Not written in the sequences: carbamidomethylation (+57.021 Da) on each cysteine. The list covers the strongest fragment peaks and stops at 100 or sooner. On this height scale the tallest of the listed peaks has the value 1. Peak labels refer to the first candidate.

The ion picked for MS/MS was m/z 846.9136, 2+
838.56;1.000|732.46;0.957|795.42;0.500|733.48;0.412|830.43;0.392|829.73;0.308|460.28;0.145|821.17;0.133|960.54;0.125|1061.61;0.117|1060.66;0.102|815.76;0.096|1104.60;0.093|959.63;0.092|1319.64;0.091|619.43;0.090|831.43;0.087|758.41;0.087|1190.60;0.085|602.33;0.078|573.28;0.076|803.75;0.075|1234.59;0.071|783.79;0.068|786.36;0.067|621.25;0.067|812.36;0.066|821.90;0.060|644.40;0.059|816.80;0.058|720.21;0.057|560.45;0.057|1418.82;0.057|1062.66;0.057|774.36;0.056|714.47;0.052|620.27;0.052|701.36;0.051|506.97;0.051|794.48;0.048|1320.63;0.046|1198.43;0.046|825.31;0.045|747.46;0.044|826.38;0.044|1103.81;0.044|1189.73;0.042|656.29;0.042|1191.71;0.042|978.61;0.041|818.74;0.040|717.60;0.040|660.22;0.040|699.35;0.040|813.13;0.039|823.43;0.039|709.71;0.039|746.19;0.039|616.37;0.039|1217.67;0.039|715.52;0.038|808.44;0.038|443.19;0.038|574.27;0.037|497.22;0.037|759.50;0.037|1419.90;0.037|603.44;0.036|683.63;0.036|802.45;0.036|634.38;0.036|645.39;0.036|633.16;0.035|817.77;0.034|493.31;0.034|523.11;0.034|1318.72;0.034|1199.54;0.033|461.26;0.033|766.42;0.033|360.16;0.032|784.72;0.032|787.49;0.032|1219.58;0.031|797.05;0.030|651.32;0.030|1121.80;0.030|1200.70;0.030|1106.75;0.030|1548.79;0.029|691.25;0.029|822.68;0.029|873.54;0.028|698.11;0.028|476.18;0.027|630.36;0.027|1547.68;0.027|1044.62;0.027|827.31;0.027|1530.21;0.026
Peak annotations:
- 460.28: y(4)
- 573.28: y(5) +L
- 644.40: y(6) +A
- 758.41: y(7) +N
- 959.63: y(9) +SN
- 1060.66: y(10) +T
- 1189.73: y(11) +E
- 1318.72: y(12) +E
- 633.16: b(5)
- 821.17: b(7) +TS
- 443.19: y(4)-NH3
- 616.37: b(5)-NH3
- 476.18: a(4)
- 1319.64: a(12)
- 461.26: y(4) isotope
- 574.27: y(5) isotope
- 759.50: y(7) isotope
Interpretation: QFVEETSNNALNQAK
Certainty: 0.99
Elemental formula: C71H113N21O27
Calculated mass: 1691.8115 Da
Error: +0.7 ppm
Matched intensity: 13%
Cleavages seen: 9 of 14
Residues whose order the peaks leave open: Q1-V3, N12-K15

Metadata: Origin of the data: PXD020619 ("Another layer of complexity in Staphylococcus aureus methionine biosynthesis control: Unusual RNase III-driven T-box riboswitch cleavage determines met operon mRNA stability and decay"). The specimen is from Staphylococcus aureus subsp. aureus str. Newman. Sample details: strain: Newman; material: cells; medium: chemically defined medium without methionine; treatment: methionine addition after methionine deprivation; dose: 10 mM methionine; time: 60 min after methionine addition; method: Orbitrap Elite, label-free. Digestion of the proteins employed trypsin. Acquired with CID fragmentation. MS2 resolution: low (0.5 m/z tolerance).